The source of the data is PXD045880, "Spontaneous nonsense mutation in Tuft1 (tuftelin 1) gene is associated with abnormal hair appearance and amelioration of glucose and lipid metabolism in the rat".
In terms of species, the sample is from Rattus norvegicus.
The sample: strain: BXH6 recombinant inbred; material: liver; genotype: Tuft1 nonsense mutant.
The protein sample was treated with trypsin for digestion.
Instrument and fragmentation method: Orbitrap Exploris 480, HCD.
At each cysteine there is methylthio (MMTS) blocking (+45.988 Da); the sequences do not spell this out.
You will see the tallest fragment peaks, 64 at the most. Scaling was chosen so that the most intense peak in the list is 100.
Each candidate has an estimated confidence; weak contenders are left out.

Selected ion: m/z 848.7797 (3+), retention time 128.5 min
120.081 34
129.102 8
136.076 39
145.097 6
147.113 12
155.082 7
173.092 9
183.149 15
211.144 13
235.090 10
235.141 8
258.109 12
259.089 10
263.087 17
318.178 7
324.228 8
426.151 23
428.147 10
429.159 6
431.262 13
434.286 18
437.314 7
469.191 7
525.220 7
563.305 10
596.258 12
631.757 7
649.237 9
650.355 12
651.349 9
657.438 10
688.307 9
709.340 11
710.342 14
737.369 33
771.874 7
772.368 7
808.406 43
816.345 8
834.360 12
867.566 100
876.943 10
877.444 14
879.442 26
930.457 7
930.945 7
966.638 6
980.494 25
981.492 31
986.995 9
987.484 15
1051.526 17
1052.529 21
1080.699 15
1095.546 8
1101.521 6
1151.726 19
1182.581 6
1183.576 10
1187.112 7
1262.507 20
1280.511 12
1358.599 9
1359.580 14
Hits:
- EELDSLM[+15.9949]TDETIANVPILILGNK, very strong, 99%
Modified residues: oxidation on M7
Formula: C110H186N26O40S
Calculated mass: 2543.3040 Da
Precursor mass error: +5.2 ppm
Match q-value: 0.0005
Protein match: Small COPII coat GTPase SAR1B (Sar1b, Q5HZY2)
Observed mass: 2543.317 Da
Order not fixed by the main ion series: L3-M7, T8-T11, P16-I17, G21-N22
Peak identities: [(147.113, "y1 +K"), (318.178, "y3 +GN"), (431.262, "y4 +L"), (657.438, "y6 +LI"), (867.566, "y8 +PI"), (434.286, "y8(2+)"), (966.638, "y9 +V"), (1080.699, "y10 +N"), (1151.726, "y11 +A"), (259.089, "b2 +EE"), (834.360, "b7"), (1280.511, "b11"), (129.102, "y1-H2O"), (469.191, "b4-H2O"), (816.345, "b7-H2O"), (1262.507, "b11-H2O"), (324.228, "internal-PIL"), (437.314, "internal-PILI")]